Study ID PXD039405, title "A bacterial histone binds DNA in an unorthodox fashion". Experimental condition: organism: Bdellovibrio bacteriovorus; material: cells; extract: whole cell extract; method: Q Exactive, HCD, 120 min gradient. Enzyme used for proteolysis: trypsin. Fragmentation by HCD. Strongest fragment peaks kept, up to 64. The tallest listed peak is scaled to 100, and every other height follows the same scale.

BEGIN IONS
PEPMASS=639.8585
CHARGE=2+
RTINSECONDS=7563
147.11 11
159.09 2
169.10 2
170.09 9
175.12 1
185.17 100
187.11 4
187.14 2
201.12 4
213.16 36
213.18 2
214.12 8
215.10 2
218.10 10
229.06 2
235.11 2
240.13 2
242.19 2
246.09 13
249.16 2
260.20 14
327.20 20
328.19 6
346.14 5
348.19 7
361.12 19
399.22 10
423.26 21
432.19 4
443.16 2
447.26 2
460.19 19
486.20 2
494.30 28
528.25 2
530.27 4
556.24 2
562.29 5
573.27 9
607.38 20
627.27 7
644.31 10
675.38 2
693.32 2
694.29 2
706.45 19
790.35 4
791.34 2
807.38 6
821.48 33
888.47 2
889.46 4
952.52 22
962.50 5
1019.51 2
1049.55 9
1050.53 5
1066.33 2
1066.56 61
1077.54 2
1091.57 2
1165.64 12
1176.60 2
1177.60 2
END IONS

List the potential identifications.
IVNMDVIAYLK
Assignment confidence: 99%

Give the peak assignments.
147.11  y1
260.20  y2
423.26  y3
494.30  y4
607.38  y5
706.45  y6
821.48  y7
952.52  y8
1066.56  y9
1165.64  y10
213.16  b2
327.20  b3
573.27  b5
242.19  y2-H2O
556.24  b5-NH3
185.17  a2
187.11  internal DV-CO
214.12  internal VN
215.10  internal DV
218.10  internal NM-CO
235.11  internal AY
246.09  internal NM
328.19  internal DVI
346.14  internal MDV
348.19  internal IAY
361.12  internal NMD
399.22  internal DVIA
460.19  internal VNMD

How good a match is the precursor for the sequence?
With a calculated m/z of 639.8599, the error comes to -2.3 ppm.

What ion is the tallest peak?
The identity of the m/z 185.17 peak is a2: the first 2 residues (IV), charge 1+, minus CO.

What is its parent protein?
16S rRNA (Guanine(966)-N(2))-methyltransferase RsmD (B9G79_15315, A0A1Z3NBH6, Bdellovibrio bacteriovorus), residues 96 to 106.

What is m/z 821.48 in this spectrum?
The peak at m/z 821.48 is y7: the last 7 residues (DVIAYLK), charge 1+.